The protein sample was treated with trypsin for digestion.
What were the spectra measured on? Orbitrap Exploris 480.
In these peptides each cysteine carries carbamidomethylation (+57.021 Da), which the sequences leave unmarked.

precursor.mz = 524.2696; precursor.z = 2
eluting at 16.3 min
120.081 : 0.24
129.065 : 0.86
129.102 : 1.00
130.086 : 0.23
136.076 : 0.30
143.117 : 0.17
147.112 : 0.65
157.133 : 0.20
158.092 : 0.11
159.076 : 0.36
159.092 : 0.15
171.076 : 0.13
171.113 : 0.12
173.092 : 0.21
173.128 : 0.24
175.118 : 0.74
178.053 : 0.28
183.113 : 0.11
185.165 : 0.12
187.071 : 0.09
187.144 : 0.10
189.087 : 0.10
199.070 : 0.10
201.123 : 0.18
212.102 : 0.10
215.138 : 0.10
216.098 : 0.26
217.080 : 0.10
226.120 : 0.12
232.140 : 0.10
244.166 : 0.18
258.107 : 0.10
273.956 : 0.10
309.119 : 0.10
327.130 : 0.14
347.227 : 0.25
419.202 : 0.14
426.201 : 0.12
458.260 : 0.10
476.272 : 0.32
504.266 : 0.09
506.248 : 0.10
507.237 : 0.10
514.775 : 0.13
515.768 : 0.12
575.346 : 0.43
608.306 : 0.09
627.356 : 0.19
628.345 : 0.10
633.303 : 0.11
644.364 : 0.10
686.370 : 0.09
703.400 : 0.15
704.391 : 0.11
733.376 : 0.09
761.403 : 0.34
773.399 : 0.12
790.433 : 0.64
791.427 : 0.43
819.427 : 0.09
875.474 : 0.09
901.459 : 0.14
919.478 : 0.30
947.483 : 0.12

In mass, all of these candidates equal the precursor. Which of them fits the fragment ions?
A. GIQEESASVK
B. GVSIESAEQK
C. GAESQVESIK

C. The matched b and y ions number 2 for A, 1 for B and 9 for C.

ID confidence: confident
Annotation: 129.065 = b(2), 129.102 = y(1)-H2O, 130.086 = y(1)-NH3, 147.112 = y(1), 258.107 = b(3), 327.130 = b(4)-H2O, 347.227 = y(3), 458.260 = y(4)-H2O, 476.272 = y(4), 575.346 = y(5), 686.370 = y(6)-NH3, 703.400 = y(6), 773.399 = y(7)-NH3, 790.433 = y(7), 901.459 = y(8)-H2O, 919.478 = y(8)